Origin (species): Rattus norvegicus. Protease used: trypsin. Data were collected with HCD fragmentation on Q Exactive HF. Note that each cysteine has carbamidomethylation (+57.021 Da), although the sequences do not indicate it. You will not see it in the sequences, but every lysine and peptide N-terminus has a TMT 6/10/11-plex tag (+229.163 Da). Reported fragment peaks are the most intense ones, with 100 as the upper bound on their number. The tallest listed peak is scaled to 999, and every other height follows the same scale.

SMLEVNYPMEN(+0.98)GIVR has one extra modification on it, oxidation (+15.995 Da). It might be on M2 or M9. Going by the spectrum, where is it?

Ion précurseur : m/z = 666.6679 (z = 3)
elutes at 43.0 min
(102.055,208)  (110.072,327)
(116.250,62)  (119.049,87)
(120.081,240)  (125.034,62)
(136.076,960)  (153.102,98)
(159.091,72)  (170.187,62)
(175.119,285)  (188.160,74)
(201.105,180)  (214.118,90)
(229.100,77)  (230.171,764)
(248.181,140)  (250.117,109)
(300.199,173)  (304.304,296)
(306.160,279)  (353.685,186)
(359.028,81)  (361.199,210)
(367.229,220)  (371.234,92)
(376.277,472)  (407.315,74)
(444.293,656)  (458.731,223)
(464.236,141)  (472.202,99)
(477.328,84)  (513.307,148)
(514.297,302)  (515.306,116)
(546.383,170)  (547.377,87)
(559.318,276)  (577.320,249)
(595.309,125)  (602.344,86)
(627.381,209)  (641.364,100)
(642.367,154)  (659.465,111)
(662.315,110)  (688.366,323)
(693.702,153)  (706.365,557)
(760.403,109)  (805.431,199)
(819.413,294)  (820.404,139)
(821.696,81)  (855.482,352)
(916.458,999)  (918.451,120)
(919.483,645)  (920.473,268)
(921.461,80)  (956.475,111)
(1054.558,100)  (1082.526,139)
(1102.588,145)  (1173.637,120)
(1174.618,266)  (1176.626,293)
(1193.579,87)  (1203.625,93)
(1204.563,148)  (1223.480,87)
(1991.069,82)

Ion(s) b4 at 706.365, y8 at 916.458 and b6 at 919.483: match for M2, no match for M9. It sits on M2: SM(+15.99)LEVNYPMEN(+0.98)GIVR.

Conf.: very strong
Annotation:
y8: 916.46
immonium Y: 136.08
cleaved tag: 230.17
y4: 444.29
b6: 919.48
b4: 706.37
b6-64: 855.48
y6: 688.37
y7: 819.41
y1: 175.12
y5: 559.32
b3: 577.32
y8(2+): 458.73
immonium E: 102.06
b5: 805.43
b4-64: 642.37
b2: 464.24
b7: 1082.53
y10: 1193.58